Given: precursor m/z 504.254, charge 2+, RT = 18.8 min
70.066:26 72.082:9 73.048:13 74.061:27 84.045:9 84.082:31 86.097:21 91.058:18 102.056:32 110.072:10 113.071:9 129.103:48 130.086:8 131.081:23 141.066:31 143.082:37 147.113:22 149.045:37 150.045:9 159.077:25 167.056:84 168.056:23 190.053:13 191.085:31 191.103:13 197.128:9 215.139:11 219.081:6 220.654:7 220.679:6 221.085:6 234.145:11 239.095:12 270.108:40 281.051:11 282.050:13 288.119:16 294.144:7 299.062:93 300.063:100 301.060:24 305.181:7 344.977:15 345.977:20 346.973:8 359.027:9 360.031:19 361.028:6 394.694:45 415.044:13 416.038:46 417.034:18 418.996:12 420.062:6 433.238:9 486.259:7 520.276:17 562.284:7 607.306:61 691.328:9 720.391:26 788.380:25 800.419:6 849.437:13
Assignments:
- 147.113: y(1)
- 234.145: y(2)
- 305.181: y(3)
- 433.238: y(5)
- 520.276: y(6)
- 607.306: y(7)
- 720.391: y(8)
- 849.437: y(9)
- 159.077: b(2)
- 288.119: b(3)
- 129.103: y(1)-H2O
- 130.086: y(1)-NH3
- 141.066: b(2)-H2O
- 270.108: b(3)-H2O
- 131.081: a(2)
- 74.061: T immonium
- 84.045: E-H2O immonium
- 84.082: K-NH3 immonium
- 86.097: L/I immonium
- 102.056: E immonium
What it could be:
1. GTEISSGAASK (high)
Molecular formula: C40H70N12O18; Share of listed intensity explained: 34%; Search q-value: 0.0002; Protein match: Ribonucleoprotein PTB-binding 2 (RAVER2, Q9HCJ3); Protein's organism: Homo sapiens; Precursor neutral mass: 1006.493 Da

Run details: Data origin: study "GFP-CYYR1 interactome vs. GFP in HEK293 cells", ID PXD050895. The biological material was derived from Homo sapiens. Recorded for this sample: strain: HEK293; material: cell lysate; extract: GFP-Trap affinity pull-down. For digestion, trypsin was used. Spectra were acquired by HCD fragmentation; the instrument was Q Exactive HF-X.